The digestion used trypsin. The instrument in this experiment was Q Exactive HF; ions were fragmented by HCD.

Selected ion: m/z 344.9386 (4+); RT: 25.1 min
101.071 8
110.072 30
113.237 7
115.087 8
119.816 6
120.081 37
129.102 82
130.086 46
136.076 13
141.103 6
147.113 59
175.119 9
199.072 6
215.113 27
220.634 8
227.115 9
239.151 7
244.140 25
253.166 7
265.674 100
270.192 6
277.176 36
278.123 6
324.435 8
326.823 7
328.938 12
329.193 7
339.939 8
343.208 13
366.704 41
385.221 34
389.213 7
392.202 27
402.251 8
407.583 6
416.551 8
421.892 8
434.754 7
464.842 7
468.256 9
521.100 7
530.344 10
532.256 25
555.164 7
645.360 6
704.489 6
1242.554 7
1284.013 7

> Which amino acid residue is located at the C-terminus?
Lysine, symbol K.

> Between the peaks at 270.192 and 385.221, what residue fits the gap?
The two peaks differ by 115.029; this matches aspartate (D), residue mass 115.027.

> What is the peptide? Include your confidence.
LRDM[+15.9949]LSDVRQK [0.99]

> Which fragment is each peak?
147.113 [y1] | 530.344 [y4] | 265.674 [y4²⁺] | 645.360 [y5] | 366.704 [y6²⁺] | 421.892 [y10³⁺] | 270.192 [b2] | 385.221 [b3] | 532.256 [b4] | 129.102 [y1-H2O] | 130.086 [y1-NH3] | 253.166 [b2-NH3] | 468.256 [b4-CH4SO] | 328.938 [parent-CH4SO⁴⁺] | 101.071 [imm Q] | 329.193 [parent-CH4SO⁴⁺ isotope]